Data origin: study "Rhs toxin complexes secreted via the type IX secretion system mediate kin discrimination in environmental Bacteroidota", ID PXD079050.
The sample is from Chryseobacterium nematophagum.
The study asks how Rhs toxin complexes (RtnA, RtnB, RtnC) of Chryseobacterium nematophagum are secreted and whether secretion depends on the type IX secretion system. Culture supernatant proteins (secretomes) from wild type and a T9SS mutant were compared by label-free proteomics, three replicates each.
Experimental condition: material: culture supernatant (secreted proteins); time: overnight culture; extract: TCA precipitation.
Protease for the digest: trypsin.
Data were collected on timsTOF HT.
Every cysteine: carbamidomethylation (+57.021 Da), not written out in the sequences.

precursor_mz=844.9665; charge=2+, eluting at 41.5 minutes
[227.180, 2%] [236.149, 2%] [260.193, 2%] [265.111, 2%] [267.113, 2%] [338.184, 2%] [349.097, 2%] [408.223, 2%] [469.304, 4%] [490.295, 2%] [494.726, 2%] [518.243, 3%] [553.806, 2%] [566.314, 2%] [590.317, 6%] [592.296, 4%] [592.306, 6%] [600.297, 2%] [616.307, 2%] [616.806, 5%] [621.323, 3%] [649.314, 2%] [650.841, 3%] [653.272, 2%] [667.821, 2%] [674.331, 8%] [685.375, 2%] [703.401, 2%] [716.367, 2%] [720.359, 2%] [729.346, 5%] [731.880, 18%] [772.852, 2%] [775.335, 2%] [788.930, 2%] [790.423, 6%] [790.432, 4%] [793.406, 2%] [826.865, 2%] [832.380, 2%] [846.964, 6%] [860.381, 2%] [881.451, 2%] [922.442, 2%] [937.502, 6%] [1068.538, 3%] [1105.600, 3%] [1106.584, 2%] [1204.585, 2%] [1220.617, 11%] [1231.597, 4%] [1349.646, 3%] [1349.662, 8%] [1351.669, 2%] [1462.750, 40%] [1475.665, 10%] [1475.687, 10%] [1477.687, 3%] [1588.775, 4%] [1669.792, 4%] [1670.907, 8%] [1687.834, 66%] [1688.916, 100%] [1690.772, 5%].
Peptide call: IILEN[Deamidated]GGKELMTEIK
Est. probability: 80%
Close rivals: other, probability 20%
Interpreted peaks:
mz,ion
227.180,b2
260.193,y2
469.304,b4
490.295,y4
566.314,b5-H2O
621.323,y5
650.841,b12++
731.880,y13++
937.502,b9-H2O
1105.600,y10
1220.617,y11
1349.662,y12
1462.750,y13
1688.916,parent